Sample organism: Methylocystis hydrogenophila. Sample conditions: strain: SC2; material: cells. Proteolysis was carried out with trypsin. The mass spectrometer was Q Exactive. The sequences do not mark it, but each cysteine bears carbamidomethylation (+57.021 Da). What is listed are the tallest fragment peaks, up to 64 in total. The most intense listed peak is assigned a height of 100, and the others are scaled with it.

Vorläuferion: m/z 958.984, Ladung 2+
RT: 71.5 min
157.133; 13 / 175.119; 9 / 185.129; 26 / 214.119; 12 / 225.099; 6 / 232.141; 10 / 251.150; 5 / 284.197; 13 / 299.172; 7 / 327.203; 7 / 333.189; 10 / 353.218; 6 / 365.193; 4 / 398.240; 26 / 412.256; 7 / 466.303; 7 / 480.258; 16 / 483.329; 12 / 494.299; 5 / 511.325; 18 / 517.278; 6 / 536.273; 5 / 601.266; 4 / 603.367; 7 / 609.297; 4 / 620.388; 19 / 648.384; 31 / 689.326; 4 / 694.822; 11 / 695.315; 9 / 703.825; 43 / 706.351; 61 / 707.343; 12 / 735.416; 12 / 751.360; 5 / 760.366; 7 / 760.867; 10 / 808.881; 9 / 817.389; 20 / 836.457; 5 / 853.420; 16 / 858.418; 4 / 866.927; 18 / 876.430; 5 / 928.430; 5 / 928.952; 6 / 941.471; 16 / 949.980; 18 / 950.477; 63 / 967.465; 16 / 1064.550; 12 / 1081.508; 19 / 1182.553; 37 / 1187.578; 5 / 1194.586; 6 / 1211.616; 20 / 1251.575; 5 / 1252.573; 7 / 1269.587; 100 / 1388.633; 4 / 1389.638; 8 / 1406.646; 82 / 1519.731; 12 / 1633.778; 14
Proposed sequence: ALVNLHSTNNFPEFTGR (secure, 99%)
Mods: none
Explained intensity: 89%
Backbone bonds with an ion: 15 of 16
Measured neutral mass: 1915.953 Da
Order not shown by the fragments: A1-L2
What each peak is: 157.133 a2, 175.119 y1, 185.129 b2, 214.119 int(VN), 225.099 int(HS), 232.141 y2, 251.150 int(LH), 284.197 b3, 327.203 int(LVN), 333.189 y3, 365.193 int(NLH), 398.240 b4, 480.258 y4, 483.329 a5, 494.299 b5-NH3, 511.325 b5, 609.297 y5, 620.388 a6, 648.384 b6, 689.326 y6-NH3, 694.822 y12-H2O(2+), 695.315 y12-NH3(2+), 703.825 y12(2+), 706.351 y6, 735.416 b7, 751.360 y13-H2O(2+), 760.366 y13(2+), 760.867 y13(2+) iso1, 808.881 y14-NH3(2+), 817.389 y14(2+), 836.457 b8, 853.420 y7, 858.418 y15-NH3(2+), 866.927 y15(2+), 949.980 p-H2O(2+), 950.477 p-NH3(2+), 967.465 y8, 1064.550 b10, 1081.508 y9, 1182.553 y10, 1194.586 b11-NH3, 1211.616 b11, 1251.575 y11-H2O, 1252.573 y11-NH3, 1269.587 y11, 1388.633 y12-H2O, 1406.646 y12, 1519.731 y13, 1633.778 y14